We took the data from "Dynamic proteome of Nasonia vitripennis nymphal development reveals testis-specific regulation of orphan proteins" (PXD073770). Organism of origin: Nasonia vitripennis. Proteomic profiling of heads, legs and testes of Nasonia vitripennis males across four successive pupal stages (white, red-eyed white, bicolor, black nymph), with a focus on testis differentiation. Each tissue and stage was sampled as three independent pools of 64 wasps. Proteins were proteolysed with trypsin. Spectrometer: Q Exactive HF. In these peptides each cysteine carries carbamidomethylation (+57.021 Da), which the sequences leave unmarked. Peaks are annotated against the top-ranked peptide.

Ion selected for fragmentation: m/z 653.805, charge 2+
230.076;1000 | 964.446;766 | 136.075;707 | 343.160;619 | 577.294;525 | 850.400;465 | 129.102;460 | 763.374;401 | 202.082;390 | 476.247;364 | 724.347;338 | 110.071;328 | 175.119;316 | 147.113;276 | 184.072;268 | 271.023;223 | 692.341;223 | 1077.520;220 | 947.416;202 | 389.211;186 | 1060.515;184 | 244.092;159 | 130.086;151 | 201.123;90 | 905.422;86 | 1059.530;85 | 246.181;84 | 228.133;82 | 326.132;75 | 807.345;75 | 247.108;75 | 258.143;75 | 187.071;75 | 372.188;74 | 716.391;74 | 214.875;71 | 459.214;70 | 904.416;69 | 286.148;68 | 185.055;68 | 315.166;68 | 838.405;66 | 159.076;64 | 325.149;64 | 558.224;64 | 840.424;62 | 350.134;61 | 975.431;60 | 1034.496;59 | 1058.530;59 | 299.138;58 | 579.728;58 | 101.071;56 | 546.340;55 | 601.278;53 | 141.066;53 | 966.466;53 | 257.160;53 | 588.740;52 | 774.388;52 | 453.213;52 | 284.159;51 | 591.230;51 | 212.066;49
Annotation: 147.113 y1 +K | 389.211 y3 +NQ | 476.247 y4 +S | 577.294 y5 +T | 763.374 y6 +W | 850.400 y7 +S | 964.446 y8 +N | 1077.520 y9 +L | 230.076 b2 +ND | 343.160 b3 +L | 129.102 y1-H2O | 130.086 y1-NH3 | 257.160 y2-H2O | 258.143 y2-NH3 | 372.188 y3-NH3 | 459.214 y4-NH3 | 947.416 y8-NH3 | 1059.530 y9-H2O | 1060.515 y9-NH3 | 212.066 b2-H2O | 325.149 b3-H2O | 326.132 b3-NH3 | 202.082 a2 | 315.166 a3 | 228.133 LN internal | 101.071 Q immonium
Likeliest peptide: NDLNSWTSNQK (0.99)
Modifications: none | Elemental formula: C54H83N17O21 | Monoisotopic mass: 1305.5949 Da | Intensity explained: 61% | Bond coverage: 8 of 10 | From protein: Leukotriene A(4) hydrolase (A0A7M7G9D0) | Position in protein: 528-538 | Organism: Nasonia vitripennis | Observed mass: 1305.595 Da | Residues whose order the peaks leave open: N1-D2, N9-Q10